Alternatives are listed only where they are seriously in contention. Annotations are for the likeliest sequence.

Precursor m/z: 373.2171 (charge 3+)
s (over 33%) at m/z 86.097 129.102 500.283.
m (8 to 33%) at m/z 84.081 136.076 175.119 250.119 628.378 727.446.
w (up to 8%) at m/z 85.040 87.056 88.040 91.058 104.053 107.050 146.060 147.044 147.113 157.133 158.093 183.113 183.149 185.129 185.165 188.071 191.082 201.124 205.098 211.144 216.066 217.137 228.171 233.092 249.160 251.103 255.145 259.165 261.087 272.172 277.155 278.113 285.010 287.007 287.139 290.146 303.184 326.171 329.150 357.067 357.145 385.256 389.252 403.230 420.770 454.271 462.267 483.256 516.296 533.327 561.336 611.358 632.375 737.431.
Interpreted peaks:
  500.283 y4
  86.097 imm. L/I
  628.378 y5
  727.446 y6
  136.076 imm. Y
  175.119 y1
  250.119 a2
  84.081 imm. K-NH3
  87.056 a1
  403.230 y3
  228.171 internal-VK
  483.256 y4-NH3
  249.160 internal-YI-CO
  290.146 y2
  420.770 y7++
  183.149 internal-PL-CO
  88.040 imm. D
  261.087 b2-NH3
  211.144 internal-PL
  277.155 internal-YI
  278.113 b2
  158.093 y1-NH3
  326.171 internal-PLD
Ranking: {"NYIVKPLDR": 0.99}
Chemical formula: C51H84N14O14
Calculated mass: 1116.6291 Da
Explained intensity: 61%
Bond coverage: 7 of 8
Observed mass: 1116.629 Da
Order taken from the database: N1-Y2

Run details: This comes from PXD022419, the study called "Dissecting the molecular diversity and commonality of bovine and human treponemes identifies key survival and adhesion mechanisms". Cell pellets lysed in SDS/DTT with heating and sonication, FASP digestion with trypsin, desalted; nanoLC on a 50 cm C18 column with a 90 min gradient; Q Exactive data-dependent top-10 HCD. Experimental condition: organism: Treponema phagedenis; material: cell pellet. Protein digestion was performed with trypsin. MS used: Q Exactive.